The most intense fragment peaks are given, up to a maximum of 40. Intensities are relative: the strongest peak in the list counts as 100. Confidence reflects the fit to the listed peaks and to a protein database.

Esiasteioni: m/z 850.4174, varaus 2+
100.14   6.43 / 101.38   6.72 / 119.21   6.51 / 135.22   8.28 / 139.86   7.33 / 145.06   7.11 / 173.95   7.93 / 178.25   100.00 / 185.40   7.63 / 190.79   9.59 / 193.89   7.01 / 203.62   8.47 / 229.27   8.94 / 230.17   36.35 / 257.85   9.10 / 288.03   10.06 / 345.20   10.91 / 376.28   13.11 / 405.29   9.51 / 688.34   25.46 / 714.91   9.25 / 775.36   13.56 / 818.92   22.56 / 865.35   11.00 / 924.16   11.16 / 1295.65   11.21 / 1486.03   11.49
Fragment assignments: whole tag 230.17; b(4) 688.34; b(5) 775.36; y(1) 376.28; b(1) 345.20
Ranking:
* [TMT6plex]-DEVDSLM[Oxidation]C[Carbamidomethyl]EK[TMT6plex] 0.90
Mods: a TMT 6/10/11-plex tag on the N-terminus, oxidation on M7, carbamidomethylation on C8 and a TMT 6/10/11-plex tag on K10; Chemical formula: C64[13C]8H120N14[15N]2O26S2; Monoisotopic mass: 1698.8210 Da; Precursor error: -0.5 ppm; Backbone bonds with an ion: 4 of 9; Source protein: Serine/threonine-protein kinase N2 (PKN2, Q16513); Species: Homo sapiens; Neutral mass: 1698.820 Da; Order taken from the database: E2-D4, L6-E9

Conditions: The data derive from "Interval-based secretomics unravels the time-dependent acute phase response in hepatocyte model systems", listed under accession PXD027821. Organism(s): Homo sapiens. Sample conditions: material: secretome (cell culture supernatant). The sample was digested using trypsin. These spectra were measured on Q Exactive.